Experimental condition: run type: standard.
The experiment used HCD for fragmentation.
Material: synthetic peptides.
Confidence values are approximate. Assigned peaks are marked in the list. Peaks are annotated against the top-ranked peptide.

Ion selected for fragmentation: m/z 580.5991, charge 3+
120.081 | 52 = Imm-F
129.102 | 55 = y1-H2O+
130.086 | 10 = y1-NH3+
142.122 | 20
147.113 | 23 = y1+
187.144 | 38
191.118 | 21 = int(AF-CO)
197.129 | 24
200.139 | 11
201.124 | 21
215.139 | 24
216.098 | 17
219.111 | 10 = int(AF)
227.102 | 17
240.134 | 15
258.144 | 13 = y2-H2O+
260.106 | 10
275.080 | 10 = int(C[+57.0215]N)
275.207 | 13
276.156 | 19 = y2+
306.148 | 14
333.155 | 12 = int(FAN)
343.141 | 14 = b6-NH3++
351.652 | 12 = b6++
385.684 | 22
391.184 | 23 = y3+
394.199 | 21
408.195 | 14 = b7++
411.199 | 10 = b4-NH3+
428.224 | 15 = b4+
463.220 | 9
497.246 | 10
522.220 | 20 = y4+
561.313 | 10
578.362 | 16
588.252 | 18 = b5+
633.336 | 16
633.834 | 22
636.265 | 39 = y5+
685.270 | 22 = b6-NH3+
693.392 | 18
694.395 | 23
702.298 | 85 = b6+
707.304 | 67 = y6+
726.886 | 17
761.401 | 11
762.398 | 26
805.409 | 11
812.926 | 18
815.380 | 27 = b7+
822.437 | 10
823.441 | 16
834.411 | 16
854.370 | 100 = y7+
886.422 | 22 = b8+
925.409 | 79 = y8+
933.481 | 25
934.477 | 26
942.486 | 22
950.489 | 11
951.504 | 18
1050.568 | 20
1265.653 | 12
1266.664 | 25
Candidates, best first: {"KNGQC[+57.0215]NIAFANMDEK": "99%"}
Modifications: carbamidomethylation on C5 | Precursor error: -0.7 ppm | Bond coverage: 11 of 14